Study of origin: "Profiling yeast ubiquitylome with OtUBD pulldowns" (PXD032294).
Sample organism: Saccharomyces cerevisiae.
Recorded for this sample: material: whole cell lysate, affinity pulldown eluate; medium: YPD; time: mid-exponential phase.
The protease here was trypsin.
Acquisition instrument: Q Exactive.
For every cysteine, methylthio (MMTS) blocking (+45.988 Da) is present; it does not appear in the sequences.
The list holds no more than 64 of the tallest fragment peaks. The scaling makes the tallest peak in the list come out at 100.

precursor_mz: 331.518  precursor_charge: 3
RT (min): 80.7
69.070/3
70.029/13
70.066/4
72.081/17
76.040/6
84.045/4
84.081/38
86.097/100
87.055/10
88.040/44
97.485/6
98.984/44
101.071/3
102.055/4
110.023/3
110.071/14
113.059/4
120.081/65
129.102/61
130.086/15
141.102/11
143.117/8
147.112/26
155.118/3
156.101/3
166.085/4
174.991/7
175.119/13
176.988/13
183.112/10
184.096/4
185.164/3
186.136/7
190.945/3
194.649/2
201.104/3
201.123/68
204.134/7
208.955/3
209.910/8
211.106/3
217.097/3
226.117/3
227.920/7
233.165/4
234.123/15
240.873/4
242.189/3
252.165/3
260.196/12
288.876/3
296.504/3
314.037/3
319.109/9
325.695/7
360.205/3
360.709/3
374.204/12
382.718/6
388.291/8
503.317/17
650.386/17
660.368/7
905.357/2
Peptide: DLNFDKLK
Estimated confidence: 98%
Lower-ranked matches: none found
Modifications: none | Elemental formula: C45H73N11O14 | Monoisotopic mass: 991.5338 Da | Matched intensity: 64% | Bond coverage: 6 of 7
Ion assignments: 147.11 y1, 260.20 y2, 388.29 y3, 194.65 y3(2+), 503.32 y4, 252.17 y4(2+), 650.39 y5, 325.70 y5(2+), 382.72 y6(2+), 129.10 y1-18, 130.09 y1-17, 186.14 y3-17(2+), 374.20 y6-17(2+), 211.11 b2-18, 88.04 a1, 201.12 a2, 84.08 immonium K-17, 86.10 immonium L/I, 87.06 immonium N, 120.08 immonium F